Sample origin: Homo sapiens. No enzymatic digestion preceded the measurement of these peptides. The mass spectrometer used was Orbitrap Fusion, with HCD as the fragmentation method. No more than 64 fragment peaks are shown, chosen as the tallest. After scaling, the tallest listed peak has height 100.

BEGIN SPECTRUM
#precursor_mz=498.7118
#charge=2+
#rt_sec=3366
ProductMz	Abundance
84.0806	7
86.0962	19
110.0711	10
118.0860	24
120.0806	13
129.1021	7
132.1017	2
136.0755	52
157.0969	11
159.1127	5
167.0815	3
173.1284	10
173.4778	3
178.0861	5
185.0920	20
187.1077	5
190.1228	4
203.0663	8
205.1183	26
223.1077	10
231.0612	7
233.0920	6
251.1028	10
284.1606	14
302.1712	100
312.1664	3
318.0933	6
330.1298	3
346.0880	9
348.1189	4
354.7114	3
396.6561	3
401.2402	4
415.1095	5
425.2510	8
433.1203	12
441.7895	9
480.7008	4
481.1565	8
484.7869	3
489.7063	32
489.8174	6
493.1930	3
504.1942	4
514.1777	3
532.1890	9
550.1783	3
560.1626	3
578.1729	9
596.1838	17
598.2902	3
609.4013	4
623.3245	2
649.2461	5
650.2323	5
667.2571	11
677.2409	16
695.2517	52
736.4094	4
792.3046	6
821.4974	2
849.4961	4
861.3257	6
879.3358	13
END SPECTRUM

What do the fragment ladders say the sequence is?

The precursor sits at m/z 498.7118 with charge 2+, so the neutral mass is 995.409 Da.

y series, reading in from the C-terminus, initial value water plus a proton (19.018):
y1 118.0860: +99.0682 = V
y2 205.1183: +87.0323 = S
y3 302.1712: +97.0529 = P
y4 401.2402: +99.0690 = V
Step from the final y ion to the whole peptide (MH+): 595.18 = a stretch of undetermined residues

Reading from the N-terminal end, the b series starts at a proton (1.007):
b2 251.1028: +250.0955 = a gap that fits C + F, or S + Y (order open)
b4 481.1565: +230.0537 = a gap consistent with D + D
b5 596.1838: +115.0273 = D
b6 695.2517: +99.0679 = V
b7 792.3046: +97.0529 = P
b8 879.3358: +87.0312 = S
End of the b ladder to MH+ - H2O: 99.07 = V

That gives <250.0955><230.0537>DVPSV; these steps do not settle the rest.

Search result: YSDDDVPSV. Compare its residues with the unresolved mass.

YS weighs 250.095, for the gap of 250.0955.
DD weighs 230.054, for the gap of 230.0537.
Calculated mass 995.408 Da; observed 995.409 Da.

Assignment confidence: very strong
Assigned peaks: y1 at 118.0860; imm. Y at 136.0755; internal PS-CO at 157.0969; internal PS-H2O at 167.0815; internal PS at 185.0920; y2-H2O at 187.1077; internal SD at 203.0663; y2 at 205.1183; a2 at 223.1077; internal DD at 231.0612; b2-H2O at 233.0920; b2 at 251.1028; y3-H2O at 284.1606; y3 at 302.1712; internal SDD at 318.0933; internal DDV at 330.1298; internal DDD at 346.0880; b3-H2O at 348.1189; y4 at 401.2402; internal SDDD at 433.1203; b4 at 481.1565; p-H2O++ at 489.7063; b5-H2O at 578.1729; b5 at 596.1838; a6 at 667.2571; b6-H2O at 677.2409; b6 at 695.2517; b7 at 792.3046; b8-H2O at 861.3257; b8 at 879.3358